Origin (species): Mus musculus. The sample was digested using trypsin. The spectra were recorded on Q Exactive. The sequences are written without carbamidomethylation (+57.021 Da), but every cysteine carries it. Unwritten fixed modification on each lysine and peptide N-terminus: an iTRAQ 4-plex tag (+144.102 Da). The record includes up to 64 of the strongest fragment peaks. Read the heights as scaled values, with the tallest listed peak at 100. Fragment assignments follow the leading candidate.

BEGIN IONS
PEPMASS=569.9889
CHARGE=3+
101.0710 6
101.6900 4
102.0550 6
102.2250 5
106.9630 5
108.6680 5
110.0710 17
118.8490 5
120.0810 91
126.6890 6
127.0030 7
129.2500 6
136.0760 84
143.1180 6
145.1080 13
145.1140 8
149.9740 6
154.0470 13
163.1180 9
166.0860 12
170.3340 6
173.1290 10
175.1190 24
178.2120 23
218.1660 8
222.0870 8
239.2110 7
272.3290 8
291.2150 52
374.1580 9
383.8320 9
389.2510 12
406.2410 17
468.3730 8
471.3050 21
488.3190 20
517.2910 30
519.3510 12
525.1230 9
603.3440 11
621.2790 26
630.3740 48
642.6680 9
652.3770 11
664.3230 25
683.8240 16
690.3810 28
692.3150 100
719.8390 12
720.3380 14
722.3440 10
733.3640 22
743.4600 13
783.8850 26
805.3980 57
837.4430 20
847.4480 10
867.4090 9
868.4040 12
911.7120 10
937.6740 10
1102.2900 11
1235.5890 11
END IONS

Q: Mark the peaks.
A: F immonium at 120.08, b4+ at 630.37, b3+ at 517.29, y6+ at 690.38, y1+ at 175.12, y4+ at 488.32, y7+ at 837.44, whole tag at 145.11, b5+ at 743.46, y3+ at 389.25, y5+ at 603.34, Q immonium at 101.07

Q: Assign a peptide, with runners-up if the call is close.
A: PQFLLQFSDVLTR
Certainty: very high, 99%